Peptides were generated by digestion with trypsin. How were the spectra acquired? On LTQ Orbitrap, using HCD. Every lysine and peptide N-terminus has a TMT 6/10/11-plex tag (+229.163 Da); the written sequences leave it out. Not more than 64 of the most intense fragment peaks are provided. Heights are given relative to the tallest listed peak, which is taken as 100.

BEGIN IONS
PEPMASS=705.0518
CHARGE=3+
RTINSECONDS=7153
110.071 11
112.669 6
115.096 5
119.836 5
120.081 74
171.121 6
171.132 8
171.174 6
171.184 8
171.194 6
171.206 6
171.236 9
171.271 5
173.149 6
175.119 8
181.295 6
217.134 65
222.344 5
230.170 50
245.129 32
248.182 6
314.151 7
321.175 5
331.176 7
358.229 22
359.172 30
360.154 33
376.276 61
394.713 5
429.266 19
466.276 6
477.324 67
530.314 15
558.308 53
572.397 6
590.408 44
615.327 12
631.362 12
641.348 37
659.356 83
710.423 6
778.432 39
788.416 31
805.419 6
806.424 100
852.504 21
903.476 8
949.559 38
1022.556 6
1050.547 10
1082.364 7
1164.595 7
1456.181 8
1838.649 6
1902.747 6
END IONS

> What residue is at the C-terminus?
Residue: lysine (K).

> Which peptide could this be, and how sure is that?
QAETFPFNPFDLTK
Confidence: confident

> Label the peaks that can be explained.
y1: 376.276
y2: 477.324
y3: 590.408
y5: 852.504
y6: 949.559
b1: 358.229
b2: 429.266
b3: 558.308
b4: 659.356
b5: 806.424
b6: 903.476
b7: 1050.547
b8: 1164.595
y3-H2O: 572.397
y6-H2O++: 466.276
b4-H2O: 641.348
b5-H2O: 788.416
a3: 530.314
a4: 631.362
a5: 778.432
a7: 1022.556
FP-CO internal: 217.134
FP internal: 245.129
PFN internal: 359.172
PFD internal: 360.154
F immonium: 120.081
tag ion: 230.170

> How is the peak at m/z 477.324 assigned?
Ion: y2. m/z: 477.324. Corresponds to the last 2 residues (TK), charge 1+.